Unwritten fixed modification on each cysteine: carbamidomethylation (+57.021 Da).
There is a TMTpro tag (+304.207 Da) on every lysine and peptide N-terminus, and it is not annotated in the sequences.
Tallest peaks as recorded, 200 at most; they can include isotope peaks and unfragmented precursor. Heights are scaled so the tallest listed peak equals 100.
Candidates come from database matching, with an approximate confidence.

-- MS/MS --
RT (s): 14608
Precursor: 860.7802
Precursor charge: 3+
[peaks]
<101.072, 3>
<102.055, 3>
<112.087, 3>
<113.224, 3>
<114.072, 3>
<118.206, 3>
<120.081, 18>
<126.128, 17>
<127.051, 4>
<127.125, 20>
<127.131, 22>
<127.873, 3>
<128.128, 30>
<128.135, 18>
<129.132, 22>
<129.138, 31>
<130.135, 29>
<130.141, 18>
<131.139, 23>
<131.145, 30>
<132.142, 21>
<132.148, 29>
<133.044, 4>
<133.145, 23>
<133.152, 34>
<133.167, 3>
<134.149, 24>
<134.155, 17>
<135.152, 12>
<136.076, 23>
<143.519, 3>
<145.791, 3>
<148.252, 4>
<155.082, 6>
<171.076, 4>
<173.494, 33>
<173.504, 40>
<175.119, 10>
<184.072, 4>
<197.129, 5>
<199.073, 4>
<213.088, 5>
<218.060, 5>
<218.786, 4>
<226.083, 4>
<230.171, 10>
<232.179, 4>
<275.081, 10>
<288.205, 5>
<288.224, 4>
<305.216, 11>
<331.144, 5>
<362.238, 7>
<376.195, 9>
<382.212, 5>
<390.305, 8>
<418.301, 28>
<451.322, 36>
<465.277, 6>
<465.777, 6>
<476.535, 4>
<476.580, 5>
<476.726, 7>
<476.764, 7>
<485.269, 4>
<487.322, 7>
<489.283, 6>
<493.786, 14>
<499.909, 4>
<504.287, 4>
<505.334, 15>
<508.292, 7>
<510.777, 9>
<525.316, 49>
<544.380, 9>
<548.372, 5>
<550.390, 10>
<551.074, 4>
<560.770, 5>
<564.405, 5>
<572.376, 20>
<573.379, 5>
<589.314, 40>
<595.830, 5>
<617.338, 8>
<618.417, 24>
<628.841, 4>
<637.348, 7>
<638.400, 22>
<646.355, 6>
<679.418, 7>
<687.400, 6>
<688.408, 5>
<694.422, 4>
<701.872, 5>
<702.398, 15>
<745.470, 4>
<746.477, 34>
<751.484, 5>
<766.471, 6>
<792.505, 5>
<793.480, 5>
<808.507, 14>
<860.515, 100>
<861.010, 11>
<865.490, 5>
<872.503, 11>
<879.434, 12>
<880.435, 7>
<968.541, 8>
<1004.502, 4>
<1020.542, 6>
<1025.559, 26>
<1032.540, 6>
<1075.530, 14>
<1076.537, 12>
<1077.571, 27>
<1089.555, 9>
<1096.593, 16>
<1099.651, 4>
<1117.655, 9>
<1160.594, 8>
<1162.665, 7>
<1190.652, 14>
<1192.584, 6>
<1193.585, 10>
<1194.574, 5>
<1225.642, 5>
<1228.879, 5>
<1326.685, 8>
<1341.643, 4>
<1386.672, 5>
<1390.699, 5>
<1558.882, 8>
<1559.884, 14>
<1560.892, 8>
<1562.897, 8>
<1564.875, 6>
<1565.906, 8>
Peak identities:
175.119	y1+ +R
288.205	y2+ +L
589.314	y5+ +PGM(ox)
702.398	y6+ +L
872.503	y8+ +GI
1032.540	y9+ +C
1089.555	y10+ +G
1160.594	y11+ +A
1390.699	y13+ +TE
418.301	b1+ +L
505.334	b2+ +S
618.417	b3+ +L
746.477	b4+ +Q
1020.542	b6+ +NC
1077.571	b7+ +G
1190.652	b8+ +L
525.316	y5-CH4SO+
638.400	y6-CH4SO+
751.484	y7-CH4SO+
808.507	y8-CH4SO+
968.541	y9-CH4SO+
1025.559	y10-CH4SO+
1096.593	y11-CH4SO+
1225.642	y12-CH4SO+
1326.685	y13-CH4SO+
487.322	b2-H2O+
390.305	a1+
1162.665	a8+
275.081	internal GCG
331.144	internal CGL
101.072	imm. Q
102.055	imm. E
112.087	imm. R-NH3
133.044	imm. C(cam)
305.216	cleaved tag
126.128	reporter ion
127.125	reporter ion
127.131	reporter ion
128.128	reporter ion
128.135	reporter ion
129.132	reporter ion
129.138	reporter ion
130.135	reporter ion
130.141	reporter ion
131.139	reporter ion
131.145	reporter ion
132.142	reporter ion
132.148	reporter ion
133.145	reporter ion
133.152	reporter ion
134.149	reporter ion
134.155	reporter ion
135.152	reporter ion
Matches:
1. LSLQNCGLTEAGCGILPGM(ox)LR (confidence 0.99)
Modified residues: oxidation on M19
Formula: C102[13C]7H187N29[15N]2O34S3
Mass error: -0.3 ppm
Cleavages seen: 15 of 20
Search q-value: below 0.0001
Organism: Mus musculus
Measured neutral mass: 2579.319 Da

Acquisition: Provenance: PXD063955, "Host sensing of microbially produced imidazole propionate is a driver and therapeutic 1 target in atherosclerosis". The sample originates from Mus musculus. Cells lysed in 2% SDS/TCEP buffer with protease and phosphatase inhibitors, boiled, clarified; protein digested and analysed by LC-MS/MS on an Orbitrap Fusion, likely isobaric-labelled multiplexes with peptide fractions. Cleaved with trypsin. Instrument: Orbitrap Fusion; fragmentation: HCD.